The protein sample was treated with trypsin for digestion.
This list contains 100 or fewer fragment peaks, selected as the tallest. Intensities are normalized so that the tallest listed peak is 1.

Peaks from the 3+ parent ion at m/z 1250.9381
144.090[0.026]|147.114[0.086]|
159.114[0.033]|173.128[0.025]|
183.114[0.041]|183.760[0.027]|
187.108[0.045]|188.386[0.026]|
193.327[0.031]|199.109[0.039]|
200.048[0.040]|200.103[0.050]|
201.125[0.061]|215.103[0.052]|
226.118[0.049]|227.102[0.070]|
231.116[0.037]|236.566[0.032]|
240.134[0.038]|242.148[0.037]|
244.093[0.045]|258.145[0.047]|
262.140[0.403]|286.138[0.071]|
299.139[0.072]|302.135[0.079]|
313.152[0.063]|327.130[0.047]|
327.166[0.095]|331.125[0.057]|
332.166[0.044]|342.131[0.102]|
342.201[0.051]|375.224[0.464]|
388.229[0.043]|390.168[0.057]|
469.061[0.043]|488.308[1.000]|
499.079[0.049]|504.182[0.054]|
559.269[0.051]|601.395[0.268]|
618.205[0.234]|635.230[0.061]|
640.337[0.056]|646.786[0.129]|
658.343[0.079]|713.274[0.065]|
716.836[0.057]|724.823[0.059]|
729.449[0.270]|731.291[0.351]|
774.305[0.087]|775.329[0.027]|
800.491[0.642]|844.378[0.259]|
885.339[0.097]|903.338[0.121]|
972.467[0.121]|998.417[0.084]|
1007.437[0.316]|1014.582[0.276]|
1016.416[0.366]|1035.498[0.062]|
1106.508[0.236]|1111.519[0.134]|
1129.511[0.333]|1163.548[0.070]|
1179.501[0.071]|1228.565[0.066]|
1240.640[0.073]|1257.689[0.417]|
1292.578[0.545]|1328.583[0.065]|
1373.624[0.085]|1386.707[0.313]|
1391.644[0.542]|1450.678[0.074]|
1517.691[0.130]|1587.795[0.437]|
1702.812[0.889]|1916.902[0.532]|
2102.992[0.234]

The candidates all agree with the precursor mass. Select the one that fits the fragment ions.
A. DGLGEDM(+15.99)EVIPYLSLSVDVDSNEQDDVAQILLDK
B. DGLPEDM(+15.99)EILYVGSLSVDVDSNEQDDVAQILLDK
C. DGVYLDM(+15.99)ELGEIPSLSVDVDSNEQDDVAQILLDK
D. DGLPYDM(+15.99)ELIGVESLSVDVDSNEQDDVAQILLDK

Candidate B.

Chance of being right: 99%
Peak annotations: 147.114 -> y1+, 159.114 -> internal SV-CO, 173.128 -> internal SL-CO, 183.114 -> internal SL-H2O, 187.108 -> internal SV, 199.109 -> internal PE-CO, 200.103 -> internal AQ, 201.125 -> internal SL, 215.103 -> internal VD, 227.102 -> internal PE, 242.148 -> internal QI, 244.093 -> internal NE, 258.145 -> a3+, 262.140 -> y2+, 286.138 -> b3+, 302.135 -> internal SVD, 331.125 -> internal SNE, 342.131 -> internal PED, 342.201 -> internal LLD, 375.224 -> y3+, 390.168 -> internal M(+15.99)EI, 488.308 -> y4+, 601.395 -> y5+, 618.205 -> internal PEDM(+15.99)E, 729.449 -> y6+, 731.291 -> internal PEDM(+15.99)EI, 774.305 -> b7+, 800.491 -> y7+, 885.339 -> b8-H2O+, 903.338 -> b8+, 998.417 -> b9-H2O+, 1014.582 -> y9+, 1016.416 -> b9+, 1111.519 -> b10-H2O+, 1129.511 -> b10+, 1240.640 -> y11-NH3+, 1257.689 -> y11+, 1292.578 -> b11+, 1373.624 -> b12-H2O+, 1386.707 -> y12+, 1391.644 -> b12+, 1517.691 -> b14-H2O+, 1587.795 -> y14+, 1702.812 -> y15+, 1916.902 -> y17+, 2102.992 -> y19+